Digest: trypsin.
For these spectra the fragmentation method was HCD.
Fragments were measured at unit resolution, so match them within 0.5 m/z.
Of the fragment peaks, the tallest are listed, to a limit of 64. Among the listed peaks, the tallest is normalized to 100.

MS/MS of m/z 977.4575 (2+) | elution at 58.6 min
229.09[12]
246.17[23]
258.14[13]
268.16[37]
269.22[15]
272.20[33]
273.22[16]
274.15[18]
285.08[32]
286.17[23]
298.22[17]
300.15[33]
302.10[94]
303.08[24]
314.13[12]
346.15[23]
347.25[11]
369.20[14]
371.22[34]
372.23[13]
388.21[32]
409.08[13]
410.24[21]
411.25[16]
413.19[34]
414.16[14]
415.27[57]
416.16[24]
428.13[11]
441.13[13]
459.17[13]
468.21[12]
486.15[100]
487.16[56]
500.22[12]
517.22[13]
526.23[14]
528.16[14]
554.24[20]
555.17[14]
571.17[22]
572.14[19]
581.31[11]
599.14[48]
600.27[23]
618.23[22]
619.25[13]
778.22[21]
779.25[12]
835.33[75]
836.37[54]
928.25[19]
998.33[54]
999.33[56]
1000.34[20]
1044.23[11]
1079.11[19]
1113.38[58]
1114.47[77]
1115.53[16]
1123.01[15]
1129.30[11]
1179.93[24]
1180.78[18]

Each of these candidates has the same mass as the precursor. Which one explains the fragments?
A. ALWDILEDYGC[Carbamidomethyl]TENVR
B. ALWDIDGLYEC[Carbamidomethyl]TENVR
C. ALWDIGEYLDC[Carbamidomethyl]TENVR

Option A, ALWDILEDYGC[Carbamidomethyl]TENVR. Matched b and y ion counts: 12 for A, 8 for B and 8 for C.

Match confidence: firm
Matched peaks:
- 274.15: y(2)
- 371.22: b(3)
- 388.21: y(3)
- 468.21: b(4)-H2O
- 486.15: b(4)
- 500.22: y(4)-NH3
- 517.22: y(4)
- 571.17: a(5)
- 581.31: b(5)-H2O
- 599.14: b(5)
- 618.23: y(5)
- 778.22: y(6)
- 779.25: y(6) iso1
- 835.33: y(7)
- 998.33: y(8)
- 1113.38: y(9)